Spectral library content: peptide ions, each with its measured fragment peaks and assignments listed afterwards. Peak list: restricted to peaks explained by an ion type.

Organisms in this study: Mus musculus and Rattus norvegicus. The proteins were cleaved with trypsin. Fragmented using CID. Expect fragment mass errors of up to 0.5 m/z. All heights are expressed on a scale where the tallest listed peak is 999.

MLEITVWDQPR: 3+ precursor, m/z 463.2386
(159.00 55) "Imm-W" | (245.17 34) "b2" | (272.09 110) "y2" | (335.24 216) "b6-18^2" | (351.23 999) "y5^2" |
(374.25 39) "b3" | (400.38 213) "y3" | (401.23 69) "y3 iso1" | (437.37 123) "b7^2" | (487.31 72) "b4" |
(515.21 426) "y4" | (516.19 94) "y4 iso1" | (570.30 227) "b5-18" | (571.28 68) "b5-18 iso1" | (588.35 110) "b5" |
(669.32 353) "b6-18" | (670.38 108) "b6-18 iso1" | (687.34 289) "b6" | (688.35 87) "b6 iso1" | (701.31 351) "y5" |
(702.32 141) "y5 iso1"
Reliability: 99%

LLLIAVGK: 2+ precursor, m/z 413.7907
(199.13 274) "a2" | (227.13 252) "b2" | (303.18 19) "y3" | (340.28 56) "b3" | (374.27 69) "y4" |
(487.36 166) "y5" | (524.37 11) "b5" | (600.46 999) "y6" | (623.48 12) "b6" | (713.54 46) "y7"
Reliability: 99%